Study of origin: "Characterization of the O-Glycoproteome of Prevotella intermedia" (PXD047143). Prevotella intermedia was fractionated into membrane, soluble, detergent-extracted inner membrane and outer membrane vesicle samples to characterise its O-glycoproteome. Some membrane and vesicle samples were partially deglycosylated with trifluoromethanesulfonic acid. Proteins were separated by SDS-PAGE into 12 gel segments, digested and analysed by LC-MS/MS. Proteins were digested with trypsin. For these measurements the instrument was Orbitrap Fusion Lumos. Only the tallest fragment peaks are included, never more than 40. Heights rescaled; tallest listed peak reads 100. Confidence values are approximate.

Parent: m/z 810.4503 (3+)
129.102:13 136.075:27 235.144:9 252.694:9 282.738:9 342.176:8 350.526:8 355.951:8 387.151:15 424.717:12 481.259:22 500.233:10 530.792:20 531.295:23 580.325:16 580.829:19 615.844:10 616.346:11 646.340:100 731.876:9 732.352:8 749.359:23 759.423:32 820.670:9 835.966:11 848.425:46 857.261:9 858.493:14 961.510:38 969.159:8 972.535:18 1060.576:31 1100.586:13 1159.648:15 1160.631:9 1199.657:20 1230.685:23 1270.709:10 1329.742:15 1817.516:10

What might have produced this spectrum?
RYASVGDVIVVAVQNVIPSSDIK
P(correct): 99%
Also possible: n/a

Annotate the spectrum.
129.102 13 y1-H2O
136.075 27 immonium Y
235.144 9 n/a
252.694 9 n/a
282.738 9 n/a
342.176 8 internal-VQN
350.526 8 n/a
355.951 8 n/a
387.151 15 internal-PSSD
424.717 12 b8(2+)
481.259 22 b9(2+)
500.233 10 internal-PSSDI
530.792 20 b10(2+)
531.295 23 b10(2+) M+1
580.325 16 b11(2+)
580.829 19 b11(2+) M+1
615.844 10 b12(2+)
616.346 11 b12(2+) M+1
646.340 100 y6
731.876 9 n/a
732.352 8 n/a
749.359 23 b7
759.423 32 y7
820.670 9 n/a
835.966 11 b16(2+)
848.425 46 b8
857.261 9 n/a
858.493 14 y8
961.510 38 b9
969.159 8 n/a
972.535 18 y9
1060.576 31 b10
1100.586 13 y10
1159.648 15 b11
1160.631 9 n/a
1199.657 20 y11
1230.685 23 b12
1270.709 10 y12
1329.742 15 b13
1817.516 10 n/a

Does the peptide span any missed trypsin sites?
1: after R1.

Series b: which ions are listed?
b7, b8, b9, b10, b11, b12, b13 and b16.